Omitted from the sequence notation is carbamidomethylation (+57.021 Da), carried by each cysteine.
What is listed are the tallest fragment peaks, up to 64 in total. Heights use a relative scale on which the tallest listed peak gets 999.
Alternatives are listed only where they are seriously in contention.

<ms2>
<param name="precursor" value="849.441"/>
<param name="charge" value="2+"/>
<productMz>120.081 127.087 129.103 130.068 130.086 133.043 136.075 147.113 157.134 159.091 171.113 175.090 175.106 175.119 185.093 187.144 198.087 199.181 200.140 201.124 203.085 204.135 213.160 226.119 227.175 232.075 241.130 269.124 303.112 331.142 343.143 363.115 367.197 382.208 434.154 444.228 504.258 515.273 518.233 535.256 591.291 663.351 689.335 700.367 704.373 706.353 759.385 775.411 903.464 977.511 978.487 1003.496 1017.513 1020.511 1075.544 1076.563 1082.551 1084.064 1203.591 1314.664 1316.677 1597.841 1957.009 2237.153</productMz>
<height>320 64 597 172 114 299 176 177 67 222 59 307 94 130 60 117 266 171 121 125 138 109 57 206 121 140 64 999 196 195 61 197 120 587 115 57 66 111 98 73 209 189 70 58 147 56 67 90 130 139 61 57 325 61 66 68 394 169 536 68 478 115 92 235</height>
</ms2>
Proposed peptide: [+43.0058]-GPALLWNQALSHYGK
Probability correct: 0.90
Chemical formula: C78H116N22O21
Intensity explained: 53%
Protein match: ATP synthase YMF19-like N-terminal domain-containing protein (NEMVEDRAFT_v1g201160, A7RRS9)
Location: 62-76
Interpreted peaks: 129.103 is y1-H2O | 130.086 is y1-NH3 | 136.075 is imm(Y) | 147.113 is y1 | 159.091 is imm(W) | 198.087 is b2 | 199.181 is LL-CO internal | 201.124 is LS internal | 204.135 is y2 | 227.175 is LL internal | 241.130 is a3 | 269.124 is b3 | 367.197 is y3 | 382.208 is b4 | 504.258 is y4 | 591.291 is y5 | 704.373 is y6 | 775.411 is y7 | 903.464 is y8 | 1017.513 is y9 | 1203.591 is y10 | 1314.664 is b12-NH3 | 1316.677 is y11 | 1597.841 is y14

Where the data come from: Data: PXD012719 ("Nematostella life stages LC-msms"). The sample derives from Nematostella vectensis. Digestion: trypsin. Spectrometer: Q Exactive. Fragment peaks have been charge-reduced to 1+ wherever their charge could be determined.